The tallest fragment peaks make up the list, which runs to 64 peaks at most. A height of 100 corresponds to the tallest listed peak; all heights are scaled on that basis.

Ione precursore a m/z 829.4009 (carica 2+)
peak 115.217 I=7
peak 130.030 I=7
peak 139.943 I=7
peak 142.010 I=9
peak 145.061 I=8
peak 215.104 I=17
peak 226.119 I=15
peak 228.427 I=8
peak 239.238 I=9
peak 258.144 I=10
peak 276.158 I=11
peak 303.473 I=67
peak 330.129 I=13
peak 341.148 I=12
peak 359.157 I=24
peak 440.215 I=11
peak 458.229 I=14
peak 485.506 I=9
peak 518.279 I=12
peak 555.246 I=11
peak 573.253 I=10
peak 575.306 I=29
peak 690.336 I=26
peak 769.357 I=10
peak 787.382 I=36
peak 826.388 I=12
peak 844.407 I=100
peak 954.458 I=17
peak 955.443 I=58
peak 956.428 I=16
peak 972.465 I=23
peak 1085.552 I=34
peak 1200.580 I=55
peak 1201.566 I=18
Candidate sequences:
- GSVDVDIQGPN[Deamidated]GEIEK, probability 98%
PTMs: deamidation on N11 | Molecular formula: C69H112N18O29 | Share of listed intensity explained: 77% | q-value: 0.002 | From protein: Filamin-A (cher, Q9VEN1) | Protein's organism: Drosophila melanogaster | Observed mass: 1656.787 Da | Order taken from the database: G1-S2, V3-D4, E13-I14, E15-K16
Interpreted peaks: y2 at 276.158; y4 at 518.279; y5 at 575.306; y6 at 690.336; y7 at 787.382; y8 at 844.407; y9 at 972.465; y10 at 1085.552; y11 at 1200.580; b2 at 145.061; b4 at 359.157; b5 at 458.229; b6 at 573.253; y2-H2O at 258.144; y8-H2O at 826.388; y9-H2O at 954.458; y9-NH3 at 955.443; b3-H2O at 226.119; b4-H2O at 341.148; b5-H2O at 440.215; b6-H2O at 555.246; VD internal at 215.104; DVD internal at 330.129

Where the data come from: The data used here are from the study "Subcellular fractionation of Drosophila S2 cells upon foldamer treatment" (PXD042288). Source organism: Drosophila melanogaster. Digestion: trypsin. Measured on Q Exactive HF (HCD).